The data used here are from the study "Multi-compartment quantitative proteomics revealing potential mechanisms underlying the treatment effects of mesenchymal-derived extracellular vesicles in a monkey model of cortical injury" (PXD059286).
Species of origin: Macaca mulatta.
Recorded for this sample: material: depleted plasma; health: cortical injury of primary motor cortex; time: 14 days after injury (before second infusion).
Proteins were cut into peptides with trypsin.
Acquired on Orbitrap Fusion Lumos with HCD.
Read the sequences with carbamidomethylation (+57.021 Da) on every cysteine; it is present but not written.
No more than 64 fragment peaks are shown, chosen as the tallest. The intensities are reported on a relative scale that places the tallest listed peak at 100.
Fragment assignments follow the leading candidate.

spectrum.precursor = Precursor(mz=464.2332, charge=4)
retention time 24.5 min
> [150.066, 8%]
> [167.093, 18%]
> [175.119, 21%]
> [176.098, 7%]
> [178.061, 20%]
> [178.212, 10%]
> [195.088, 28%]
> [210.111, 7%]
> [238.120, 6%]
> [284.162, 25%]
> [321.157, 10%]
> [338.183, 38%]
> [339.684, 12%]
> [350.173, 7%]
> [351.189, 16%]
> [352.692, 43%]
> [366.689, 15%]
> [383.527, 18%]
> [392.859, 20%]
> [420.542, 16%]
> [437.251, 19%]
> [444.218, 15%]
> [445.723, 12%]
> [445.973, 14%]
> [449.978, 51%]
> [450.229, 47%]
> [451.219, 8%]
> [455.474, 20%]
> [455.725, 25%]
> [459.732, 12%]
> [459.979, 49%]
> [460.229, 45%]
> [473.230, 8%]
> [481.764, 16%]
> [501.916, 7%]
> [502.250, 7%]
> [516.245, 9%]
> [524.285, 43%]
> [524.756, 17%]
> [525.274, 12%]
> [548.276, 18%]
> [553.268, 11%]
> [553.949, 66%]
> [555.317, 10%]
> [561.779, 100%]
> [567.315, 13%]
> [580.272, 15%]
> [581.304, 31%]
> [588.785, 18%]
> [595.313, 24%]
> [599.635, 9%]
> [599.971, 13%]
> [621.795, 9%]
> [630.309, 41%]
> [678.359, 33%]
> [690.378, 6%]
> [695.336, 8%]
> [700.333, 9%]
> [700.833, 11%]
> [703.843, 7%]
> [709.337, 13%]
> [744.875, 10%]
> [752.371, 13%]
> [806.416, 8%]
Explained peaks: y1 +R 175.119; y2 +Y 338.183; y3 +V 437.251; y4 +S 524.285; y5 +G 581.304; y6 +P 678.359; y6(2+) 339.684; y7 +Q 806.416; y8(2+) +R 481.764; y9(2+) +C 561.779; y10(2+) +H 630.309; y10(3+) 420.542; y11(2+) +F 703.843; y12(2+) +P 752.371; y12(3+) 501.916; y13(3+) +R 553.949; y14(3+) +H 599.635; y14(4+) 449.978; b2 +GH 195.088; b3 +R 351.189; b3(2+) 176.098; b5 +PF 595.313; b6(2+) +H 366.689; b8(2+) +CR 524.756; b8(3+) 350.173; b9(2+) +Q 588.785; b9(3+) 392.859; b11(3+) +PG 444.218; b12(2+) +S 709.337; b12(3+) 473.230; y2-NH3 321.157; y9-NH3(2+) 553.268; y10-NH3(2+) 621.795; y11-NH3(2+) 695.336; b8-NH3(2+) 516.245; b9-NH3(2+) 580.272; b12-H2O(2+) 700.333; a2 167.093; a5 567.315; parent-H2O(4+) 459.732; parent-NH3(4+) 459.979; y14(4+) iso1 450.229; parent-NH3(4+) iso1 460.229; y12(3+) iso1 502.250; y14(3+) iso1 599.971; b12-H2O(2+) iso1 700.833
Call: GHRPFHCRQPGSVYR, probability 0.99
Formula: C80H120N30O20S
Monoisotopic mass: 1852.9016 Da
Share of listed intensity explained: 79%
Bond coverage: 14 of 14
Precursor neutral mass: 1852.904 Da
Residues whose order the peaks leave open: none